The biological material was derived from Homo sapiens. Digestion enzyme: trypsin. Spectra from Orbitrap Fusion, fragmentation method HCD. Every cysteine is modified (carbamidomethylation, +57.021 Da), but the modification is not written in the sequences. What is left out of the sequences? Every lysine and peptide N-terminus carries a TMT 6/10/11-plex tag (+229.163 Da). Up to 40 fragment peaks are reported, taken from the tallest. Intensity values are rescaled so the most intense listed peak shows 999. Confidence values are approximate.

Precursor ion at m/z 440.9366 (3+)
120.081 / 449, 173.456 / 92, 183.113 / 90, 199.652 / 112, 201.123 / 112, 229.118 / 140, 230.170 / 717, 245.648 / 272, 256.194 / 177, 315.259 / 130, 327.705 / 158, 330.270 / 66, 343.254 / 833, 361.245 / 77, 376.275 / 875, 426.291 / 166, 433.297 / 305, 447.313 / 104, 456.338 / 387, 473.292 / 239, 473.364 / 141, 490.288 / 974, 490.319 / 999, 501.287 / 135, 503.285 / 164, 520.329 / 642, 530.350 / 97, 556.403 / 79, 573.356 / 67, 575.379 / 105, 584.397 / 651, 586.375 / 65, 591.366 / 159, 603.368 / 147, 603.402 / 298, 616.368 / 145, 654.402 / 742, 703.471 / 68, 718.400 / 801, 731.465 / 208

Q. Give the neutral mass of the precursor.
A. Applying (m/z − 1.00728) × 3 yields 1319.788 Da.

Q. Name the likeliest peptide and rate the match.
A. LM[Oxidation]LDLNK
Probability correct: 99%
Runners-up: nothing close

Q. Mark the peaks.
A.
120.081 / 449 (unknown), 173.456 / 92 (unknown), 183.113 / 90 (unknown), 199.652 / 112 (unknown), 201.123 / 112 (internal LD-CO), 229.118 / 140 (internal LD), 230.170 / 717 (intact tag), 245.648 / 272 (unknown), 256.194 / 177 (unknown), 315.259 / 130 (a1), 327.705 / 158 (unknown), 330.270 / 66 (unknown), 343.254 / 833 (b1), 361.245 / 77 (unknown), 376.275 / 875 (y1), 426.291 / 166 (b2-CH4SO), 433.297 / 305 (unknown), 447.313 / 104 (unknown), 456.338 / 387 (unknown), 473.292 / 239 (y2-NH3), 473.364 / 141 (unknown), 490.288 / 974 (b2), 490.319 / 999 (y2), 501.287 / 135 (unknown), 503.285 / 164 (unknown), 520.329 / 642 (unknown), 530.350 / 97 (unknown), 556.403 / 79 (unknown), 573.356 / 67 (unknown), 575.379 / 105 (a3), 584.397 / 651 (unknown), 586.375 / 65 (y3-NH3), 591.366 / 159 (unknown), 603.368 / 147 (b3), 603.402 / 298 (y3), 616.368 / 145 (unknown), 654.402 / 742 (b4-CH4SO), 703.471 / 68 (unknown), 718.400 / 801 (b4), 731.465 / 208 (unknown)
Likely also present: IIQFASGK, charge 3, m/z 441.28; its peaks: 433.30: y2 | 456.34: b2 | 520.33: y3 | 584.40: b3 | 591.37: y4 | 731.47: b4